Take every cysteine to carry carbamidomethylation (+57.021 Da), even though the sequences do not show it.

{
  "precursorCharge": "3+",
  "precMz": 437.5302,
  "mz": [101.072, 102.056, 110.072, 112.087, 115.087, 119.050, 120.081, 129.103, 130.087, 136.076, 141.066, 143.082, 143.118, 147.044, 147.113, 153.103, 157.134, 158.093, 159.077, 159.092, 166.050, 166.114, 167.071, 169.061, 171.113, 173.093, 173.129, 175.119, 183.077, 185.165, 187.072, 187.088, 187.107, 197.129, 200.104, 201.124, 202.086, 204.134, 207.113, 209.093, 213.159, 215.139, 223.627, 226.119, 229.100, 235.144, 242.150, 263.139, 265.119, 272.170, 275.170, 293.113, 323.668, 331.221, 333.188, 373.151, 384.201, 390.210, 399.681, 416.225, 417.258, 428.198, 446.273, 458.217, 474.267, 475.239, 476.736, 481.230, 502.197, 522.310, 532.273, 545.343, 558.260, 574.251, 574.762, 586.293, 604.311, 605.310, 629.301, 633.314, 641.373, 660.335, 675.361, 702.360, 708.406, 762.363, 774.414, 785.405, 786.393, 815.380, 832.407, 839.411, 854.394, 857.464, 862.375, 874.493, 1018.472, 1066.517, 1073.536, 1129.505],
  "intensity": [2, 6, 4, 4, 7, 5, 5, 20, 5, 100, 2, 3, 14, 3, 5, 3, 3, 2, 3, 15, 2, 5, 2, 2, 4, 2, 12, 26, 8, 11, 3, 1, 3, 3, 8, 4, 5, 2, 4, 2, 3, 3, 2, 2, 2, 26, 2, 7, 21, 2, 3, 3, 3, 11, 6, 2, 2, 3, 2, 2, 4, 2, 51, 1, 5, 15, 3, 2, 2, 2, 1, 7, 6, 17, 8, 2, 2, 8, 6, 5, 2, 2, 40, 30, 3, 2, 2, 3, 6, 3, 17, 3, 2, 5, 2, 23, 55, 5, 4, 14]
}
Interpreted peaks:
- y1 +R, 175.119
- y2 +R, 331.221
- y2++, 166.114
- y3++ +D, 223.627
- y5++ +AE, 323.668
- y6 +W, 832.407
- y7++ +E, 481.230
- y8 +G, 1018.472
- b2 +YE, 293.113
- y1-NH3, 158.093
- y4-NH3, 558.260
- y5-NH3, 629.301
- y6-NH3, 815.380
- y9-H2O, 1129.505
- a2, 265.119
- int. GEW, 373.151
- int. EGEW, 502.197
- immonium E, 102.056
- immonium R-NH3, 112.087
- immonium Y, 136.076
- immonium W, 159.092
Top hit: YEGEWAEDRR - 0.99
Modified residues: none
Elemental formula: C56H79N17O20
Mass error: +0.0 ppm
Bond coverage: 7 of 9
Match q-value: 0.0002
Protein: MORN repeat-containing protein 1 (Tb06.26G9.330, Q587D3)
Measured neutral mass: 1309.569 Da
Order not shown by the fragments: Y1-E2, A6-E7

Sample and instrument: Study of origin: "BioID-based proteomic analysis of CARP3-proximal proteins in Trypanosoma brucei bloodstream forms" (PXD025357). The sample material stems from Trypanosoma brucei. Experimental condition: material: cells; time: bloodstream form. The digestion used trypsin. Note that the instrument was Q Exactive. Charge deconvolution was applied to those fragments whose charge was readable.